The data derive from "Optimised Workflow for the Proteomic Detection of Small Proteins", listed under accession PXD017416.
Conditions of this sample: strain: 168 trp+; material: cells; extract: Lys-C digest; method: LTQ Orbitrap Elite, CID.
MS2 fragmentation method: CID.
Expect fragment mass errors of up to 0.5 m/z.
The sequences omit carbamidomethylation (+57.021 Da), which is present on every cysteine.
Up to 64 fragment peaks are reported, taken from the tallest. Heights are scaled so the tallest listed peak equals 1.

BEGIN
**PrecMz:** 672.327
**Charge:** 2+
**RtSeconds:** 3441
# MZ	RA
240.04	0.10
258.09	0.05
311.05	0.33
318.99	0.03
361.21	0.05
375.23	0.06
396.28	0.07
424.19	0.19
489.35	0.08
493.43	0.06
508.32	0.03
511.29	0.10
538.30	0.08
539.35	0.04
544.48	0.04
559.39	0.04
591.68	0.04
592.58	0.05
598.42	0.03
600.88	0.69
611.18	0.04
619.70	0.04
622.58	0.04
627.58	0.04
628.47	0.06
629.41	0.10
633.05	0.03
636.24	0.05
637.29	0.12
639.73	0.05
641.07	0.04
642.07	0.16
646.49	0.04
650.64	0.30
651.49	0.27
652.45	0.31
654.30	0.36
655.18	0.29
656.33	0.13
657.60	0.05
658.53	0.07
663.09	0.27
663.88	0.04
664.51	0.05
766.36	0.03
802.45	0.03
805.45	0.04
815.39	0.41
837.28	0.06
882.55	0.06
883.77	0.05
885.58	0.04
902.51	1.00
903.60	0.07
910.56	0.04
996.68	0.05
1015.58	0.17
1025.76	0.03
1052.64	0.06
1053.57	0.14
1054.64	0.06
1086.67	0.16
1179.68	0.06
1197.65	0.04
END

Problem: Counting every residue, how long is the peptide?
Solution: 11 residues in total.

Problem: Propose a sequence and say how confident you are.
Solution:
1) EQALSYYQDVK 99%

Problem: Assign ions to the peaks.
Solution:
mz,ion
361.21,y3
489.35,y4
652.45,y5
815.39,y6
902.51,y7
1015.58,y8
508.32,y8^2
1086.67,y9
258.09,b2
240.04,b2-H2O
424.19,b4-H2O
511.29,b5-H2O
1179.68,b10-H2O
903.60,y7 M+1

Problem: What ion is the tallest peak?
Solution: The ion y7 gives the peak at m/z 902.51; it corresponds to the last 7 residues (SYYQDVK), charge 1+.

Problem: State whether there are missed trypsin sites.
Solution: Zero missed sites.

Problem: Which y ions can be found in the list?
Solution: y3, y4, y5, y6, y7, y8 and y9.

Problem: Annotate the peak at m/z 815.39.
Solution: For m/z 815.39, the assignment is y6: the last 6 residues (YYQDVK), charge 1+.